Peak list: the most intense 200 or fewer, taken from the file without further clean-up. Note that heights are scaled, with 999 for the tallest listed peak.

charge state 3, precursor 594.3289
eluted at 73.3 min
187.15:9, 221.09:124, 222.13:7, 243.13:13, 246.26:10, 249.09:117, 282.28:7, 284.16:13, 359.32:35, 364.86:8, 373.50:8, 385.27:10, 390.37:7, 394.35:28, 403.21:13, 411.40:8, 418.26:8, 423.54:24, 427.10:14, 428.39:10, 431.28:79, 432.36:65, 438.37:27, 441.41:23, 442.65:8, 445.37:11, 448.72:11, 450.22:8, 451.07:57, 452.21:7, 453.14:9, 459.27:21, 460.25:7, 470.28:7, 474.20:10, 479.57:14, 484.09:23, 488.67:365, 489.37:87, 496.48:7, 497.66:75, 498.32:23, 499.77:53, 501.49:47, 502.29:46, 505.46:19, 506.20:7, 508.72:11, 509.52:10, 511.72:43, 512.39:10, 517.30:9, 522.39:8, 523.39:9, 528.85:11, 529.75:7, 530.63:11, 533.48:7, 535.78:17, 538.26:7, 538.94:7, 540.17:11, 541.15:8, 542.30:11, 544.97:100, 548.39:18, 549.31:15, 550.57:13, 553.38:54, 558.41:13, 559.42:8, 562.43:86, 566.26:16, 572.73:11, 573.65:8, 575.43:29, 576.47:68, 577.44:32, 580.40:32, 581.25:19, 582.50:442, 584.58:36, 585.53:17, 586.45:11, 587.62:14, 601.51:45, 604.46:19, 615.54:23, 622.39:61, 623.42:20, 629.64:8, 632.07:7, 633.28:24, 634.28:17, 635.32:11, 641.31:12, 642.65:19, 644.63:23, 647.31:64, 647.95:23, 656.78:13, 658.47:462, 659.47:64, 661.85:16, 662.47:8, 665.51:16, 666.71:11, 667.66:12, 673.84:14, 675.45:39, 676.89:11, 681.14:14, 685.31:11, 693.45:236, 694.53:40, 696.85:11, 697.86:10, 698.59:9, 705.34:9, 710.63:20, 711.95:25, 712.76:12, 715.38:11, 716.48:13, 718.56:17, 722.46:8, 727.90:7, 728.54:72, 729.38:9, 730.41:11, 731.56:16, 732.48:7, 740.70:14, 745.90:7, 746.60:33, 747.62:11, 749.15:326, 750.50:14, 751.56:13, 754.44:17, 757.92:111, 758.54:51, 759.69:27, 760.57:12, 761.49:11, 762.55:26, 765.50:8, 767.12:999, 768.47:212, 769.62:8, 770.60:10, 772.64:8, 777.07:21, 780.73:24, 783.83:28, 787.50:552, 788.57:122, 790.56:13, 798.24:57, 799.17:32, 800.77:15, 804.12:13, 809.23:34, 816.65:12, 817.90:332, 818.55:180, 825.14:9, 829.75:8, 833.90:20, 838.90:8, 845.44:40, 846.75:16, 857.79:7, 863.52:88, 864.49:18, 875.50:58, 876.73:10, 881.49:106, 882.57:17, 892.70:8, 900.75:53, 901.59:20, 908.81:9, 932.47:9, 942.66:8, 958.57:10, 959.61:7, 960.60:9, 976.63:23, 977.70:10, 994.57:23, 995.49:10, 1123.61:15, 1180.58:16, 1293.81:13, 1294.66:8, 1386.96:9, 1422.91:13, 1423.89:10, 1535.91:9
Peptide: TFPLYASTIEGIELVK
Match confidence: 0.99
Other possibilities: nothing close
Theoretical neutral mass: 1779.9659 Da | Error: -0.6 ppm | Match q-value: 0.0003 | Neutral mass: 1779.965 Da | Order not fixed by the main ion series: T1-F2, P3-L4
Peak assignments: a2 221.09, b2 249.09, y3 359.32, y7^2 394.35, a4 431.28, y8^2 451.07, b4 459.27, b4 13C 460.25, b9-H2O^2 488.67, y9^2 501.49, y10^2 544.97, b10-H2O^2 553.38, b10^2 562.43, y11^2 580.40, y5 601.51, b5 622.39, b5 13C 623.42, b12^2 647.31, y6 658.47, y6 13C 659.47, b6-H2O 675.45, b6 693.45, b6 13C 694.53, b13^2 711.95, y14-H2O^2 757.92, y14^2 767.12, b14^2 768.47, y7 787.50, y7 13C 788.57, b15^2 817.90, b8-H2O 863.52, b8-H2O 13C 864.49, b8 881.49, b8 13C 882.57, b9-H2O 976.63, b9-H2O 13C 977.70, b9 994.57, b9 13C 995.49

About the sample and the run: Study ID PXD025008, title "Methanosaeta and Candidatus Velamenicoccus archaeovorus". Recorded for this sample: run type: fraction series; organism: Methanosaeta and Candidatus Velamenicoccus archaeovorus (enrichment culture); material: cells; medium: methanogenic medium with limonene as carbon source; fraction: gel slice 10. Peptides were produced with trypsin as the protease. Precursors were fragmented using CID; instrument: LTQ Orbitrap Velos. MS2 resolution: low (0.5 m/z tolerance).